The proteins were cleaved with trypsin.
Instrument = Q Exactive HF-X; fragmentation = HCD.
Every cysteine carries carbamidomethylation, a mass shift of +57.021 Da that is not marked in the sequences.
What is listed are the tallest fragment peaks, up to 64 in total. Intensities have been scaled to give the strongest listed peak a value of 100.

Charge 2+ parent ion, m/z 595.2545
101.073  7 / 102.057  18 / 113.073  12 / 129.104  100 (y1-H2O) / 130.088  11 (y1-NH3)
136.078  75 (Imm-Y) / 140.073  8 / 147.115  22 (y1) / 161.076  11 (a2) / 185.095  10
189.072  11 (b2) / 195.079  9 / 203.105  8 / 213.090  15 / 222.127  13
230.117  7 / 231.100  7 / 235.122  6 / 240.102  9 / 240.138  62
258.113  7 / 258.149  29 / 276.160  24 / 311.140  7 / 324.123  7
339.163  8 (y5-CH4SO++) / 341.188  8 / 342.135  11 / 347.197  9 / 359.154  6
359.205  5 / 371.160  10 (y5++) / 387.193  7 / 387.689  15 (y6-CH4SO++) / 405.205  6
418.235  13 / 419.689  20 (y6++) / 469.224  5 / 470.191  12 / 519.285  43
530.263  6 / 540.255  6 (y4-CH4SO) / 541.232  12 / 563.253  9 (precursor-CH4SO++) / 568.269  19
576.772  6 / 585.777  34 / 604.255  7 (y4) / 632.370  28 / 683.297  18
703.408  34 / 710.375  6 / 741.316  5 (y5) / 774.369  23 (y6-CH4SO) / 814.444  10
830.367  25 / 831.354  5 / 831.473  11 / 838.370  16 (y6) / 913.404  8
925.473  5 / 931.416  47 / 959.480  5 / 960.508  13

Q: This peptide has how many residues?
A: A total of 9 residues.

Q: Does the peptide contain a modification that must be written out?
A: Yes, report oxidation on M7 and oxidation on M8.

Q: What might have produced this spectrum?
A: GMYPHYM(+15.99)M(+15.99)K
Probability correct: 99%
Probable co-eluting peptide: EKTFDYEEK, 2+, precursor 594.78. Ions: b2 258.149; y2 276.160; y3 405.205; y4 568.269; y5 683.297; y6 830.367; b7 913.404; y7 931.416